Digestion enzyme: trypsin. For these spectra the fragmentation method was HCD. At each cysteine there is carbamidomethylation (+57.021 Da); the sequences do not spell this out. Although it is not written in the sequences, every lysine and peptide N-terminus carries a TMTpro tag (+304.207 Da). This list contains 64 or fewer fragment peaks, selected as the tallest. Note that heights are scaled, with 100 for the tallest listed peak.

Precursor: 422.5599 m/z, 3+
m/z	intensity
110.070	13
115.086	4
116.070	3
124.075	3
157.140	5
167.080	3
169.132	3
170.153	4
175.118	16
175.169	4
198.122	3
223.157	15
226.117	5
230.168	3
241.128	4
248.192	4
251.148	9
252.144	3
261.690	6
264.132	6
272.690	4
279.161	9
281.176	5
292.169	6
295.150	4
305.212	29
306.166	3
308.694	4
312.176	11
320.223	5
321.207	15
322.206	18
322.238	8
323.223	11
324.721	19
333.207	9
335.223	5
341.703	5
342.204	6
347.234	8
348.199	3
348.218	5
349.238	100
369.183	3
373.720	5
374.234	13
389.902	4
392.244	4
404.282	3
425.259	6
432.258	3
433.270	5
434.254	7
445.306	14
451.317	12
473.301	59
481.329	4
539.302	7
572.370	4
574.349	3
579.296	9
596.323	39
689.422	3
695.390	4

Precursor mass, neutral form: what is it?
The expression (m/z − 1.00728) × 3 evaluates to 1264.658 Da.

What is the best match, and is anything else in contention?
S[+79.9663]VVGNLHR
How sure: 99%
Next best: none

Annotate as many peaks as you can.
110.070 (immonium H); 175.118 (y1); 295.150 (y2-NH3); 305.212 (intact tag); 312.176 (y2); 348.199 (y6(2+)); 389.902 (prec-H3PO4(3+)); 425.259 (y3); 473.301 (b2-H3PO4); 539.302 (y4); 572.370 (b3-H3PO4); 579.296 (y5-NH3); 596.323 (y5); 695.390 (y6)

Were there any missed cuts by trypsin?
None.